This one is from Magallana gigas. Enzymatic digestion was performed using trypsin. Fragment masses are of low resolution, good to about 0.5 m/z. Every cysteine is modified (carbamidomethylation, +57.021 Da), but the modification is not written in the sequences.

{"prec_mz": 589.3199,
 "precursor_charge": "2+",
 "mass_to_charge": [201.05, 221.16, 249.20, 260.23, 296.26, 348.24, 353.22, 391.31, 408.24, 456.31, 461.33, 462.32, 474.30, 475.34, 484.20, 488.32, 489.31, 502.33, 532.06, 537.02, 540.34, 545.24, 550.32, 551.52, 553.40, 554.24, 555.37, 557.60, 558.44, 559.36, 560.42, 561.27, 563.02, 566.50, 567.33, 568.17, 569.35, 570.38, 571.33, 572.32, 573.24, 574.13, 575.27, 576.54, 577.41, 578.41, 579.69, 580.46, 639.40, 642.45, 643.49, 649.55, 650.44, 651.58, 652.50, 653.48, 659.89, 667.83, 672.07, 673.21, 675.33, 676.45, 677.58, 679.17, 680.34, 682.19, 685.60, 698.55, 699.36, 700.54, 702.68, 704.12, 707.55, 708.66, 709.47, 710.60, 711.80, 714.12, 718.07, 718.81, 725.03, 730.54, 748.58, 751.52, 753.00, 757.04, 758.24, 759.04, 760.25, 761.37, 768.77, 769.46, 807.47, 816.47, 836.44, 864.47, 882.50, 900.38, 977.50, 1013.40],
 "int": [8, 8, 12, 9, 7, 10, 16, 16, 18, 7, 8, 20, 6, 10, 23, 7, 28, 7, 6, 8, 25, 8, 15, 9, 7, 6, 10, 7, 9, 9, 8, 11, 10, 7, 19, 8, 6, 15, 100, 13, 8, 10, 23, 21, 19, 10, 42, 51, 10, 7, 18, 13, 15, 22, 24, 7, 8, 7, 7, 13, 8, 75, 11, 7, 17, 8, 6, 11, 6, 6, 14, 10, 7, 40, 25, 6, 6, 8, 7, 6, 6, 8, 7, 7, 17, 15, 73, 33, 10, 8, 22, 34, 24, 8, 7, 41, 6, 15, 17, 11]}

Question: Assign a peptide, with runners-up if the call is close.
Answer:
#1 EALGMTLAMLK	0.99

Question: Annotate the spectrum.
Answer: 676.45 -> y(6) | 580.46 -> p-H2O++ | 864.47 -> y(8) | 769.46 -> b(8)-H2O | 489.31 -> y(9)++ | 807.47 -> y(7) | 484.20 -> b(5)-H2O | 575.27 -> y(5) or a(6) | 462.32 -> y(4) | 977.50 -> y(9) | 353.22 -> b(4)-H2O | 391.31 -> y(3) | 900.38 -> b(9)-H2O | 677.58 -> y(6) M+1 | 260.23 -> y(2) | 201.05 -> b(2) | 296.26 -> b(3)-H2O | 502.33 -> b(5) | 474.30 -> a(5)